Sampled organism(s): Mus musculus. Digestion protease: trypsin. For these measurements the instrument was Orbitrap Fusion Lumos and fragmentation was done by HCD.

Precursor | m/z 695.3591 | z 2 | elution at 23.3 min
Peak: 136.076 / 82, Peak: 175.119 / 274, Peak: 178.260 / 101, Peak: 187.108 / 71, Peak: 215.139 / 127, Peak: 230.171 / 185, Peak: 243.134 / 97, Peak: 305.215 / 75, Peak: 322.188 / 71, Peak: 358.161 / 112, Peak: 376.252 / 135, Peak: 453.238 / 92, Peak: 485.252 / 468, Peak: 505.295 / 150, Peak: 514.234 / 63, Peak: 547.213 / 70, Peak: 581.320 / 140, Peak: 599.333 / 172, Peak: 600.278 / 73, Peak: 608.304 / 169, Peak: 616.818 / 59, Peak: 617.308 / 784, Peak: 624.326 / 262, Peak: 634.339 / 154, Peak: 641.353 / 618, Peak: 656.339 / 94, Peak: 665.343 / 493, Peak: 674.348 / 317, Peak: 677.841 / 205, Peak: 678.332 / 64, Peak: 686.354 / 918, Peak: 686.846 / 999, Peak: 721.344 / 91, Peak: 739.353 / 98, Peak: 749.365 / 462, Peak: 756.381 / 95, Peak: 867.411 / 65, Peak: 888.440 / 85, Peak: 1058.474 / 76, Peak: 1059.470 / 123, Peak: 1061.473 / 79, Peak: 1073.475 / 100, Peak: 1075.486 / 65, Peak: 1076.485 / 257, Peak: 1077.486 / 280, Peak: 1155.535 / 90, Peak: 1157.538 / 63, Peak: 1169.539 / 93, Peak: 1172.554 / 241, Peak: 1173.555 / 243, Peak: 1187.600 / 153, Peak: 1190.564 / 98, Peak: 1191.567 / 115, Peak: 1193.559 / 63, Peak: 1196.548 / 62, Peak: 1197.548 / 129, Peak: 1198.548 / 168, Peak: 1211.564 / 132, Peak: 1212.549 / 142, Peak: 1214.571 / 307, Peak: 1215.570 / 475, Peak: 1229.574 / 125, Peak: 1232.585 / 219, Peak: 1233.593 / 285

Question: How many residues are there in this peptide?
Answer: It contains 8 residues.

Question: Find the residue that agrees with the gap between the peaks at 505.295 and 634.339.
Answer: Gap 129.044: glutamate (E), residue mass 129.043.

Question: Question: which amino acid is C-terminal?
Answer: R (arginine).

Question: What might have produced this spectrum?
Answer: {"[TMTpro]-AEEDRYFR": "99%"}

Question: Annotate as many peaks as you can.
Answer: 175.119 [y1] | 322.188 [y2] | 485.252 [y3] | 641.353 [y4] | 756.381 [y5] | 376.252 [b1] | 505.295 [b2] | 634.339 [b3] | 749.365 [b4] | 453.238 [b5++] | 608.304 [b7++] | 624.326 [y4-NH3] | 739.353 [y5-NH3] | 867.411 [y6-H2O] | 888.440 [b5-NH3] | 686.354 [precursor-H2O++] | 686.846 [precursor-NH3++] | 136.076 [immonium Y] | 305.215 [tag ion]

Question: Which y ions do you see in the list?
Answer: y1, y2, y3, y4 and y5.

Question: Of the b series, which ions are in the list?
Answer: b1, b2, b3, b4, b5 and b7.